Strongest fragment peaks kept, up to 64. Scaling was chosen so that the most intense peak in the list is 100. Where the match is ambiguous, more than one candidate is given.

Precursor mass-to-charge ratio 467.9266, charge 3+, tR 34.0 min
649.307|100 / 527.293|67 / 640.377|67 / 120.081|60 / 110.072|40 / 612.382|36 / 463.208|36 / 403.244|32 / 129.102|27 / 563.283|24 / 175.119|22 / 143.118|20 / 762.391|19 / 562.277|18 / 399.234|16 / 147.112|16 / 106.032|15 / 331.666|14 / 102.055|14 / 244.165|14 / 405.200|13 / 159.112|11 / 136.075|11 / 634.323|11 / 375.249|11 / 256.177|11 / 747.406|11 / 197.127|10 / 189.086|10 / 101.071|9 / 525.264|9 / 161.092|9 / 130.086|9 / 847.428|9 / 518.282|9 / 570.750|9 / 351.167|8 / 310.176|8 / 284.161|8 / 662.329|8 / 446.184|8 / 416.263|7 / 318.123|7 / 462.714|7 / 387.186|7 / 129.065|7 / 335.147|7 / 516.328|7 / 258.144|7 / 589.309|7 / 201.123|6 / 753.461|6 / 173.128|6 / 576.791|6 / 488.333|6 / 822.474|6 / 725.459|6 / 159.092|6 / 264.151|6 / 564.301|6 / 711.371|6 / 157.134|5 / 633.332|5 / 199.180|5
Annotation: 175.119 = y1 +R | 335.147 = y2 +C(cam) | 463.208 = y3 +Q | 562.277 = y4 +V | 649.307 = y5 +S | 762.391 = y6 +L | 399.234 = b3 +RIE | 527.293 = b4 +Q | 264.151 = b4^2 | 640.377 = b5 +L | 753.461 = b6 +L | 318.123 = y2-17 | 446.184 = y3-17 | 822.474 = b7-18 | 612.382 = a5 | 101.071 = Q immonium | 102.055 = E immonium
Interpretation: RIEQLLSVQC(cam)R (confident)
PTMs: carbamidomethylation on C10
Calculated monoisotopic mass: 1400.7558 Da
Bond coverage: 8 of 10
Protein: Adenylosuccinate synthetase (TGGT1_279450, S7UHS9)
Species: Toxoplasma gondii
Observed mass: 1400.758 Da
Order not shown by the fragments: R1-E3

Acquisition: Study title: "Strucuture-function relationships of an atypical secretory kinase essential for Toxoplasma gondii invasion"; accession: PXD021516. Sample: Toxoplasma gondii GT1. RON4 immunoprecipitate run into SDS-PAGE gel, in-gel trypsin digestion, nanoLC (Easy nLC 1000, C18) on Q Exactive Plus Orbitrap. Digest: trypsin. Note that the instrument was Q Exactive Plus.